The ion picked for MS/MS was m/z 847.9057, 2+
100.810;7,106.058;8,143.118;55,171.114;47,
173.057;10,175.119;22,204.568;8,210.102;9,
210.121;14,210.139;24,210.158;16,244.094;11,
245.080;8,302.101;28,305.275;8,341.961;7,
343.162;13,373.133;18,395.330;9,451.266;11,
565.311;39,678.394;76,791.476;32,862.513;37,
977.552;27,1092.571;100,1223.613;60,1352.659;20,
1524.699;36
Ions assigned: {"175.119": "y1+", "451.266": "y3+", "565.311": "y4+", "678.394": "y5+", "791.476": "y6+", "862.513": "y7+", "977.552": "y8+", "1092.571": "y9+", "1223.613": "y10+", "1352.659": "y11+", "1524.699": "y13+", "171.114": "b2+", "343.162": "b4+", "210.121": "b3-H2O+", "143.118": "a2+", "173.057": "int(GD)", "244.094": "int(AGD)", "245.080": "int(DE)", "302.101": "int(GDE)", "373.133": "int(AGDE)"}
Best hit: VAGDEMDDAIINYIR
Est. probability: 99%
Alternatives: none
PTMs: none
Share of listed intensity explained: 87%
Bond coverage: 11 of 14
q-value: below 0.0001
Precursor neutral mass: 1693.797 Da
Order not shown by the fragments: V1-A2, G3-D4, Y13-I14

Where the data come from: Sample species: Bacillus subtilis subsp. subtilis str. 168. Sample conditions: strain: 168. Proteolytic enzyme: trypsin. The instrument used was Q Exactive.